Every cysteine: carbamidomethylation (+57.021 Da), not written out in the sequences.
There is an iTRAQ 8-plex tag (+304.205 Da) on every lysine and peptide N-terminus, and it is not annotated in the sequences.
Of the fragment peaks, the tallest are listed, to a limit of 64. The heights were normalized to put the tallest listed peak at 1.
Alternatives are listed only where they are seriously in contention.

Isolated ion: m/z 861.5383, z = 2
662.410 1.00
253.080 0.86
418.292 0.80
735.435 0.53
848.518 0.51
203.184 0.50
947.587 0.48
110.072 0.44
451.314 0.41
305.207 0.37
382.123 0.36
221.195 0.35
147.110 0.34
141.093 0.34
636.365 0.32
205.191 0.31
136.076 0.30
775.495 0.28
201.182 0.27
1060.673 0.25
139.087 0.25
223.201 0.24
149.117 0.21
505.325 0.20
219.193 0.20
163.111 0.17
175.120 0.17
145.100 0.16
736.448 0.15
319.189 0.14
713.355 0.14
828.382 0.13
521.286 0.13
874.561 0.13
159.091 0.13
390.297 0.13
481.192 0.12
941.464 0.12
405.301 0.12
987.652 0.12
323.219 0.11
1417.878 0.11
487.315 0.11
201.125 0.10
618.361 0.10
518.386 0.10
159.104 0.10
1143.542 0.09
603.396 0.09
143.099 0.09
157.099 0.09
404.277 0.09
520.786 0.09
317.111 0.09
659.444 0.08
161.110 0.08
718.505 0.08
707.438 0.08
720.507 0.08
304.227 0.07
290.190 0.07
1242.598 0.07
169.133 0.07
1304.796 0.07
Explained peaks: y1 at 451.314 | y3 at 662.410 | y4 at 775.495 | y5 at 874.561 | y6 at 987.652 | y9 at 1304.796 | b1 at 418.292 | b2 at 505.325 | b3 at 636.365 | b4 at 735.435 | b5 at 848.518 | b6 at 947.587 | b7 at 1060.673 | b2-H2O at 487.315 | b3-H2O at 618.361 | a1 at 390.297 | a4 at 707.438
Proposed sequence: LSMVIVLPNK [0.99]
Mods: only the fixed ones
Elemental formula: C65[13C]14H140N18[15N]2O19S

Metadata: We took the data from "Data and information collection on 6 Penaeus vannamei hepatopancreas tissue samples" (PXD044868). The sample was prepared from Penaeus vannamei. The sample: material: hepatopancreas; treatment: white spot syndrome virus infection; time: 12 h post infection. Cleaved with trypsin. Spectra were acquired on Q Exactive HF.